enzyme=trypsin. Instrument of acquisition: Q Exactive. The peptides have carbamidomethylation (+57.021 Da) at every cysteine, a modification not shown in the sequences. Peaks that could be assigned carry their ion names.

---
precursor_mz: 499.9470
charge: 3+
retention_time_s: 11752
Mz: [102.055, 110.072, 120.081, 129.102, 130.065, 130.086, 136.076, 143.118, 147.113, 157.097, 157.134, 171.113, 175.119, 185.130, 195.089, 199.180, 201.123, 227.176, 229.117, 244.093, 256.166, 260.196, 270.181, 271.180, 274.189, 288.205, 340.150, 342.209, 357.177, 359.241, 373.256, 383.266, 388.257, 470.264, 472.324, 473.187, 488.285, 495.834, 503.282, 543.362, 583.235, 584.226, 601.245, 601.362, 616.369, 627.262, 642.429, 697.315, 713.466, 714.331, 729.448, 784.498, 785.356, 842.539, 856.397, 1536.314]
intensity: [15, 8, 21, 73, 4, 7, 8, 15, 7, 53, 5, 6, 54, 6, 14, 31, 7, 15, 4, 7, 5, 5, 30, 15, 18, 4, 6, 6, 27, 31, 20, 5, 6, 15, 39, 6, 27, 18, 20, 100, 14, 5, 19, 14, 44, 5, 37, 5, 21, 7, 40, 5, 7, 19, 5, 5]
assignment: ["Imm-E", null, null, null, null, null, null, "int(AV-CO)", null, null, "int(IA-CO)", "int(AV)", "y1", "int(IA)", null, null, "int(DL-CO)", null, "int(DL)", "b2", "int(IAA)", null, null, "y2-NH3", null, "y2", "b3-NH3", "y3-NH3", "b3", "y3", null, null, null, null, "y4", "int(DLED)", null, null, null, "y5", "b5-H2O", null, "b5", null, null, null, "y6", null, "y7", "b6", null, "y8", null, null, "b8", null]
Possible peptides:
- QDLEDIAAVALALR 99%
Monoisotopic mass: 1496.8199 Da; Mass error: -0.5 ppm; Bonds covered: 11 of 13; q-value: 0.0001; Precursor neutral mass: 1496.819 Da